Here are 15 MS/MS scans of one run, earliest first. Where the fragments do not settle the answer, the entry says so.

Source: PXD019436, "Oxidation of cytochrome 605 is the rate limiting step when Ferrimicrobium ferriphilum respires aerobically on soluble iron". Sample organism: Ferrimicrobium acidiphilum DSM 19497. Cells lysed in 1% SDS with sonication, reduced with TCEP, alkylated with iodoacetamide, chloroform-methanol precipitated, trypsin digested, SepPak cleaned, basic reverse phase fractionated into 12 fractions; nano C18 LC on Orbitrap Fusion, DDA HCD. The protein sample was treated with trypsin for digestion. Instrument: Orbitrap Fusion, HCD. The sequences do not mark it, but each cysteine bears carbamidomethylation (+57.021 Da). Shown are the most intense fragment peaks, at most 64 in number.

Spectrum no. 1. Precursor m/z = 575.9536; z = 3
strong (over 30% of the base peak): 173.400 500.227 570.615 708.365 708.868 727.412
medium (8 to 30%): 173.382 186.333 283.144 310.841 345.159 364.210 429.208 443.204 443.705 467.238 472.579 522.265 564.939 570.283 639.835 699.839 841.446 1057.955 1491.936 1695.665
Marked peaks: a2 = 283.144, y7++ = 364.210, b7++ = 443.204, y13+++ = 472.579, b8++ = 500.227, parent-NH3+++ = 570.283, parent-NH3+++ 13C = 570.615, y12++ = 639.835, y13-NH3++ = 699.839, y13++ = 708.365, y13++ 13C = 708.868, y7 = 727.412, y8 = 841.446
Candidate: YFHNSVHNPGDIGIR 90%
Calculated mass: 1724.8383 Da
Bonds covered: 4 of 14
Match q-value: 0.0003
Protein match: Uncharacterized protein (FEAC_14830, A0A0D8FU88)
Precursor neutral mass: 1724.839 Da

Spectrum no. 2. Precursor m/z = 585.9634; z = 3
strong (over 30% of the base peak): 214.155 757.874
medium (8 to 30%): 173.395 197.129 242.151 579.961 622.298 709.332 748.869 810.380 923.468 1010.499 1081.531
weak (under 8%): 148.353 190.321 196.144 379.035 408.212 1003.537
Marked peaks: a2 = 214.155, b2 = 242.151, b8-H2O++ = 408.212, parent-H2O+++ = 579.961, y5 = 622.298, y6 = 709.332, y14-H2O++ = 748.869, y14++ = 757.874, y7 = 810.380, y8 = 923.468, y9 = 1010.499, y10 = 1081.531
Candidate: QIPQAHASLTSGTW[Dioxidation]AR 35%
Precursor neutral mass: 1754.868 Da

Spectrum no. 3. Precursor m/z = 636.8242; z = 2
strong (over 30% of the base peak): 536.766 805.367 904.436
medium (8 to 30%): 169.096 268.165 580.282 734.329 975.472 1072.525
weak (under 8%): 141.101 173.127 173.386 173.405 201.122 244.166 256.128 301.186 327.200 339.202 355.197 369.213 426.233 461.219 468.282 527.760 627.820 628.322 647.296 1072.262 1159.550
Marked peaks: internal PA-CO = 141.101, internal PA = 169.096, a2 = 173.127, b2 = 201.122, y2 = 244.166, internal SPA = 256.128, internal PAV = 268.165, y3 = 301.186, internal PAVA = 339.202, internal SPAV = 355.197, b4 = 369.213, internal PAVAS = 426.233, y4 = 461.219, b5 = 468.282, y10-H2O++ = 527.760, y10++ = 536.766, y11++ = 580.282, parent-H2O++ = 627.820, parent-H2O++ 13C = 628.322, y5 = 647.296, y6 = 734.329, y7 = 805.367, y8 = 904.436, y9 = 975.472, y10 = 1072.525, y11 = 1159.550
Candidate: ISPAVASWCGPK 99%
Calculated mass: 1271.6332 Da
Bonds covered: 10 of 11
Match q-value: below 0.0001
Protein match: Periplasmic binding protein domain-containing protein (FEAC_28220, A0A0D8FQN3)
Precursor neutral mass: 1271.634 Da

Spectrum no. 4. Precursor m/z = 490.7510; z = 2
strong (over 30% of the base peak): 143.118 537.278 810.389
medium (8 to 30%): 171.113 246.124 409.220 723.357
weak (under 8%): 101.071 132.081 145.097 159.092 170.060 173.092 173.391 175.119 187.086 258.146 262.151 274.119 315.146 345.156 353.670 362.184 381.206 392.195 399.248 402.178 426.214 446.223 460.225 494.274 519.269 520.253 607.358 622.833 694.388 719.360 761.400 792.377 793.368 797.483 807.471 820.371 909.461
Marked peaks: immonium Q = 101.071, a2 = 143.118, immonium W = 159.092, b2 = 171.113, y1 = 175.119, internal SW-CO = 246.124, b3 = 258.146, y2 = 262.151, internal SW = 274.119, internal WQ = 315.146, y5-NH3++ = 353.670, y5++ = 362.184, y3-NH3 = 392.195, internal SWQ = 402.178, y3 = 409.220, b4-H2O = 426.214, y7-H2O++ = 446.223, y4-H2O = 519.269, y4-NH3 = 520.253, y4 = 537.278, y5 = 723.357, y6-H2O = 792.377, y6-NH3 = 793.368, y6 = 810.389, y7 = 909.461
Candidate: AVSWQFSR 99%
Calculated mass: 979.4876 Da
Bonds covered: 7 of 7
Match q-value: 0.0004
Protein match: Probable transcriptional regulatory protein FEAC_02710 (FEAC_02710, A0A0D8FY58)
Precursor neutral mass: 979.487 Da

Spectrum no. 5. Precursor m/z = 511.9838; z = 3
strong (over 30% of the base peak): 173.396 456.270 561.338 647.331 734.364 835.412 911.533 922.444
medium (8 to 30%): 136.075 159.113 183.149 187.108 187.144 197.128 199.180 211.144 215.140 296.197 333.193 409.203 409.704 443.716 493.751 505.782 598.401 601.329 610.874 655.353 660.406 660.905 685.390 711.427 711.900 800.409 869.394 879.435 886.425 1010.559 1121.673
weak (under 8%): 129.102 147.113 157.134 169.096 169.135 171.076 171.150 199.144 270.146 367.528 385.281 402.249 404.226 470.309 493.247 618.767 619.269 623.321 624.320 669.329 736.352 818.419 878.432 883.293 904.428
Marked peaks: a2 = 187.144, b2-H2O = 197.128, b2 = 215.140, b3-H2O = 296.197, y8++ = 456.270, y4 = 470.309, y10++ = 561.338, y5 = 598.401, y11++ = 610.874, y12++ = 660.406, y12++ 13C = 660.905, y8 = 911.533, y10 = 1121.673
Candidate: LTVVPIPTN[Deamidated]KPVVR 85%
Calculated mass: 1532.9290 Da
Bonds covered: 6 of 13
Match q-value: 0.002
Protein match: Protein translocase subunit SecA (secA, A0A0D8FVV7)
Precursor neutral mass: 1532.930 Da

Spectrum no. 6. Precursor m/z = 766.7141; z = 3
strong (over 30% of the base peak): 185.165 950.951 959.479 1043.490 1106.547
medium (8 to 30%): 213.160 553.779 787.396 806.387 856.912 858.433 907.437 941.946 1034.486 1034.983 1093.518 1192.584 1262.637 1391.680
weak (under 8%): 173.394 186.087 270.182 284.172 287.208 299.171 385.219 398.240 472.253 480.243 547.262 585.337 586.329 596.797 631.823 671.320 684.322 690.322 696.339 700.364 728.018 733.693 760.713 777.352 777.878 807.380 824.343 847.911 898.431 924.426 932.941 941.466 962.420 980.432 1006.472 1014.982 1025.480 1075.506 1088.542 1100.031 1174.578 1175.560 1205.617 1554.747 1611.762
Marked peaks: a2 = 185.165, internal GQ = 186.087, b2 = 213.160, b3 = 270.182, y2 = 284.172, internal LGQ = 299.171, y3 = 385.219, b4 = 398.240, y4 = 472.253, y9++ = 480.243, y10++ = 553.779, y5 = 585.337, y12++ = 631.823, y13++ = 696.339, y6 = 700.364, y21+++ = 733.693, parent-H2O+++ = 760.713, y14++ = 777.878, y7 = 787.396, y15++ = 806.387, y16-H2O++ = 847.911, y16++ = 856.912, y8 = 858.433, y17-H2O++ = 898.431, y9-H2O = 941.466, y18-H2O++ = 941.946, y18++ = 950.951, y9 = 959.479, y19-NH3++ = 1006.472, y19++ = 1014.982, y20-H2O++ = 1034.486, y20-NH3++ = 1034.983, y20++ = 1043.490, b11-H2O = 1075.506, y10-H2O = 1088.542, b11 = 1093.518, y21++ = 1100.031, y10 = 1106.547, b12-H2O = 1174.578, b12-NH3 = 1175.560, b12 = 1192.584, y11 = 1205.617, y12 = 1262.637, y13 = 1391.680, y14 = 1554.747, y15 = 1611.762
Candidate: VLGQSTTGYQ[Deamidated]GVFTASDLSTHK 99%
Calculated mass: 2297.1176 Da
Bonds covered: 19 of 21
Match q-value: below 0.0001
Protein match: Lipoprotein (FEAC_11280, A0A0D8FV87)
Precursor neutral mass: 2297.120 Da

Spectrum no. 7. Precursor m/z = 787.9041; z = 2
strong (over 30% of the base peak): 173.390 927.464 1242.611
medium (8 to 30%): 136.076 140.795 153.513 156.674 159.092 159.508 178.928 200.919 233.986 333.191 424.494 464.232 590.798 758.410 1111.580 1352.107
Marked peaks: immonium W = 159.092, y2 = 333.191, y3 = 464.232, b11 = 1111.580, b12 = 1242.611
Candidate: ATRPDGTIDLAMWK 60%
Precursor neutral mass: 1573.794 Da

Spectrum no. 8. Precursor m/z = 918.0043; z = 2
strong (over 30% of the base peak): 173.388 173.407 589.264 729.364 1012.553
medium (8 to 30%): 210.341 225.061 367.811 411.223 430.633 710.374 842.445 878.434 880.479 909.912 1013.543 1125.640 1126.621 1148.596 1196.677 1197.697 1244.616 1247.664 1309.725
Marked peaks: internal PEIA = 411.223, b7 = 710.374, y8 = 729.364, y9 = 842.445, b9 = 880.479, y11 = 1012.553, y12 = 1125.640, y13 = 1196.677
Candidate: LGQ[Deamidated]PEIALGIIPGGGGTQR 90%
Calculated mass: 1833.9949 Da
Bonds covered: 6 of 18
Protein match: enoyl-CoA hydratase (echA82, A0A0D8FW71)
Precursor neutral mass: 1833.994 Da

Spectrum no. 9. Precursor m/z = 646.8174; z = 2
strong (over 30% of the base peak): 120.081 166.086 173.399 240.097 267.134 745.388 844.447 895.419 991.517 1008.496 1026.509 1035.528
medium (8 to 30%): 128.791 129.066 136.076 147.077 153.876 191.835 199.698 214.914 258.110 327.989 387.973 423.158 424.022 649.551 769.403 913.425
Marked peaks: immonium F = 120.081, y1 = 166.086, b2-H2O = 240.097, b2 = 258.110, y2 = 267.134, b8-H2O = 895.419, b8 = 913.425, b9-H2O = 1008.496, b9 = 1026.509, y9 = 1035.528
Candidate: EQNSFLHGITF 85%
Calculated mass: 1291.6197 Da
Bonds covered: 4 of 10
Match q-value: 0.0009
Protein match: L-lysine--8-amino-7-oxononanoate transaminase (bioK1, A0A0D8FYE0)
Precursor neutral mass: 1291.620 Da

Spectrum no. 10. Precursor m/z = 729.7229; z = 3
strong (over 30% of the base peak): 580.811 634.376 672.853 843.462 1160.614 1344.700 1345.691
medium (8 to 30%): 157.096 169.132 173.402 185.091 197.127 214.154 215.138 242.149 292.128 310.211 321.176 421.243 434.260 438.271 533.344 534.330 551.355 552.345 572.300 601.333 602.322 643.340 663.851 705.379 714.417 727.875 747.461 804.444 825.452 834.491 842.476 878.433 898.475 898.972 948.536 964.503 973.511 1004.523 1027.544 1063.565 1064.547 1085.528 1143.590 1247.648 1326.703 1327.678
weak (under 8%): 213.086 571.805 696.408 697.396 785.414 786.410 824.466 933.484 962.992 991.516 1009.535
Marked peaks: internal PS-CO = 157.096, internal PV-CO = 169.132, internal PS = 185.091, internal PV = 197.127, internal PD = 213.086, a2 = 214.154, b2 = 242.149, internal LPV = 310.211, y3 = 321.176, b4-NH3 = 421.243, y4 = 434.260, b4 = 438.271, b5-H2O = 533.344, b5-NH3 = 534.330, b5 = 551.355, y11-H2O++ = 571.805, y11-NH3++ = 572.300, y11++ = 580.811, internal PVIYQ[Deamidated] = 602.322, y6 = 634.376, y13-H2O++ = 663.851, y13++ = 672.853, b6-H2O = 696.408, b6-NH3 = 697.396, b6 = 714.417, y7 = 747.461, b7-H2O = 825.452, y8 = 834.491, b7 = 843.462, y9 = 948.536, y18-H2O++ = 964.503, y18++ = 973.511, b9-H2O = 1009.535, b9 = 1027.544, y10 = 1063.565, y11-NH3 = 1143.590, y11 = 1160.614, y12 = 1247.648, y13-NH3 = 1327.678, y13 = 1344.700
Candidate: QLPVIYQ[Deamidated]PSPDNSISLISSK 95%
Calculated mass: 2186.1471 Da
Bonds covered: 14 of 19
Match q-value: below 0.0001
Protein match: Periplasmic oligopeptide-binding protein (oppA, A0A0D8FXN5)
Precursor neutral mass: 2186.147 Da

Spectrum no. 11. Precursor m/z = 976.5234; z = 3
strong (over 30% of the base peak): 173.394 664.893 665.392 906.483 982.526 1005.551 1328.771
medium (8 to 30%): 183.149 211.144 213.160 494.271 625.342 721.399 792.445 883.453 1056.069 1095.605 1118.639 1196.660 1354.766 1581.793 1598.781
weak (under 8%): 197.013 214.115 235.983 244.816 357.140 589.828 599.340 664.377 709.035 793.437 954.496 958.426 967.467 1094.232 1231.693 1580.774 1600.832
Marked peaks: internal PI-CO = 183.149, internal PI = 211.144, b2 = 213.160, y4 = 494.271, y6 = 664.377, y13++ = 664.893, y13++ 13C = 665.392, y7 = 721.399, y8 = 792.445, b8 = 883.453, y9 = 906.483, b9 = 982.526, y10 = 1005.551, b10 = 1095.605, y11 = 1118.639, b11 = 1196.660, y12 = 1231.693, y13 = 1328.771, b15-H2O = 1580.774, b15-NH3 = 1581.793, b15 = 1598.781
Candidate: VLLGQQ[Deamidated]DQVLTADSEPIIVNAGGIGVYR selected as M+1 30%; else VLLGQ[Deamidated]QDQVLTADSEPIIVNAGGIGVYR selected as M+1 30%; else VLLGQQDQ[Deamidated]VLTADSEPIIVNAGGIGVYR selected as M+1 30%
Protein match: Aminopeptidase (pepN, A0A0D8FXE1)
Precursor neutral mass: 2926.548 Da (M+1 peak)

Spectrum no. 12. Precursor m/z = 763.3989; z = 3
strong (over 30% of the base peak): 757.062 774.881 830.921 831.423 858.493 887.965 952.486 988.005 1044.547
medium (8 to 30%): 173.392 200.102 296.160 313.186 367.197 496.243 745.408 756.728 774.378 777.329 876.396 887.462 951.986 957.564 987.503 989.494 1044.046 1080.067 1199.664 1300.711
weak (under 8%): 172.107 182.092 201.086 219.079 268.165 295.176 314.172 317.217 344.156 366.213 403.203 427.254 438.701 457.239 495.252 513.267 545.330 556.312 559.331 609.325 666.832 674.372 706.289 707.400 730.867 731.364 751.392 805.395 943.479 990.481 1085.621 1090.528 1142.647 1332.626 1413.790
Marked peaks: a2 = 172.107, b2-H2O = 182.092, b2 = 200.102, internal AE = 201.086, b3-H2O = 295.176, b3-NH3 = 296.160, b3 = 313.186, internal LAE = 314.172, b4-H2O = 366.213, b4-NH3 = 367.197, y6++ = 403.203, internal LAEI = 427.254, b5-H2O = 495.252, b5-NH3 = 496.243, b5 = 513.267, y4 = 559.331, b6-NH3 = 609.325, y11++ = 666.832, y12++ = 730.867, y12++ 13C = 731.364, parent-H2O+++ = 756.728, parent-NH3+++ = 757.062, y13++ = 774.378, y13++ 13C = 774.881, y6 = 805.395, y14++ = 830.921, y14++ 13C = 831.423, y15++ = 887.462, y15++ 13C = 887.965, y16-NH3++ = 943.479, y16++ = 951.986, y16++ 13C = 952.486, y17++ = 987.503, y17++ 13C = 988.005, y18++ = 1044.046, y18++ 13C = 1044.547
Candidate: QALAEIISQVEALDMDEVRR selected as M+2 99%
Calculated mass: 2285.1685 Da
Bonds covered: 10 of 19
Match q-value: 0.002
Protein match: Thioredoxin (trxC, A0A0D8FYM1)
Precursor neutral mass: 2287.175 Da (M+2 peak)

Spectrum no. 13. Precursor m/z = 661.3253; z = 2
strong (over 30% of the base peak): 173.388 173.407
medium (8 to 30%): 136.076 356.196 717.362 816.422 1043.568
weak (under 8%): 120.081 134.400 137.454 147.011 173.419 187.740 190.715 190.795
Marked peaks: immonium F = 120.081, immonium Y = 136.076, y3 = 356.196, y6 = 717.362, y7 = 816.422, y10 = 1043.568
Candidate: YDGGIVDFVSHL 90%
Calculated mass: 1320.6350 Da
Bonds covered: 4 of 11
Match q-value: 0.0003
Protein match: DNA topoisomerase (ATP-hydrolyzing) (gyrBR, A0A0D8FW09)
Precursor neutral mass: 1320.636 Da

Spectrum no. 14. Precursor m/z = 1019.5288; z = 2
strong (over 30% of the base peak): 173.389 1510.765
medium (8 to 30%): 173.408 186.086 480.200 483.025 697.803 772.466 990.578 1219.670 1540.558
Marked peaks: b2 = 186.086, y8 = 772.466, y10 = 990.578, y14 = 1510.765
Candidate: NAATGIYEDLFAAGVIDAVK 60%
Precursor neutral mass: 2037.043 Da

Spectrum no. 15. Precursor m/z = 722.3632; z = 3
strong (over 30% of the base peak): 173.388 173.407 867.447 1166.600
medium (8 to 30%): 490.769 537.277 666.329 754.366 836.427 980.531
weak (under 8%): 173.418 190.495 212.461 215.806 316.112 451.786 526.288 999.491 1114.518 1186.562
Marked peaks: internal DAE = 316.112, y4 = 537.277, b7 = 754.366, y7 = 836.427, b8 = 867.447, b9 = 980.531, y8 = 999.491, y9 = 1114.518, b11 = 1166.600
Candidate: LPVDAEQ[Deamidated]ILADYLGEYAQR 80%
Precursor neutral mass: 2164.068 Da